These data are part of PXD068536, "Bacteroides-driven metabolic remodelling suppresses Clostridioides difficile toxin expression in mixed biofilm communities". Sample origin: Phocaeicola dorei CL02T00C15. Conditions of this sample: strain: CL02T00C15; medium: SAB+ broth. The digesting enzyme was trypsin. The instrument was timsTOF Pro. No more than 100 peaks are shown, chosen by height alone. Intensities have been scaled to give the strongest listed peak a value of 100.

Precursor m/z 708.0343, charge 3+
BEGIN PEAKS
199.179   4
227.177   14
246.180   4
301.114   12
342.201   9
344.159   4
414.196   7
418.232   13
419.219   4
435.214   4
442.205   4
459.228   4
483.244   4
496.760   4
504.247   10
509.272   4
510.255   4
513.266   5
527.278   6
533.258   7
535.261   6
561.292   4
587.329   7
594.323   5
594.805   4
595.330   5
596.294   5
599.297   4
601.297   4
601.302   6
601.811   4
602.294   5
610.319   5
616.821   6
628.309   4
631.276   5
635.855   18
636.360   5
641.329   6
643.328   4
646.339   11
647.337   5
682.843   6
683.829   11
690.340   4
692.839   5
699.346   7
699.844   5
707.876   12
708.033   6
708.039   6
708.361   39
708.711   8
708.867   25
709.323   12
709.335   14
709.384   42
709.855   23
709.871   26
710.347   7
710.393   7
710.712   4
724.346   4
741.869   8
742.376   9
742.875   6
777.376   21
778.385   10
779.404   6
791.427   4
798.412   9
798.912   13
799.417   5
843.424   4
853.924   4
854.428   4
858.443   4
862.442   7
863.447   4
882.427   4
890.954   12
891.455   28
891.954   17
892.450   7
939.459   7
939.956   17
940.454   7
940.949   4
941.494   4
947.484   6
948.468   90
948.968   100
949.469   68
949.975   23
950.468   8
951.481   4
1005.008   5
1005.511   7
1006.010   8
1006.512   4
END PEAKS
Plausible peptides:
  LIDGQLVQHGNGIMLDGDVK, 0.99
Mods: none | Elemental formula: C91H152N26O30S | Calculated monoisotopic mass: 2121.0888 Da | Precursor error: -3.7 ppm | Intensity explained: 54% | Bonds covered: 14 of 19 | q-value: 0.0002 | Measured neutral mass: 2121.081 Da
Labelled peaks: 948.968 y18^2 M+1, 948.468 y18^2, 949.469 y18^2 M+2, 949.975 y18^2 M+3, 777.376 y7, 939.956 y18-NH3^2, 227.177 b2, 798.912 y15^2 M+1, 418.232 y4, 890.954 y17^2, 301.114 internal DGQ, 646.339 y6, 683.829 y13-NH3^2, 778.385 y7 M+1, 742.376 y14^2 M+1, 342.201 b3, 798.412 y15^2, 741.869 y14^2, 1006.010 y19^2 M+2, 862.442 y16^2, 414.196 internal IDGQ, 940.454 y18-NH3^2 M+1, 533.258 y5, 1005.511 y19^2 M+1, 939.459 y18-H2O^2, 527.278 b5, 708.033 prec^3, 616.821 b12^2, 947.484 y9, 742.875 y14^2 M+2, 1005.008 y19^2, 647.337 y6 M+1, 799.417 y15^2 M+2, 940.949 y18-NH3^2 M+2, 854.428 y16-NH3^2 M+1, 853.924 y16-NH3^2, 509.272 b5-H2O, 199.179 a2, 628.309 y12^2, 246.180 y2, 510.255 b5-NH3, 1006.512 y19^2 M+3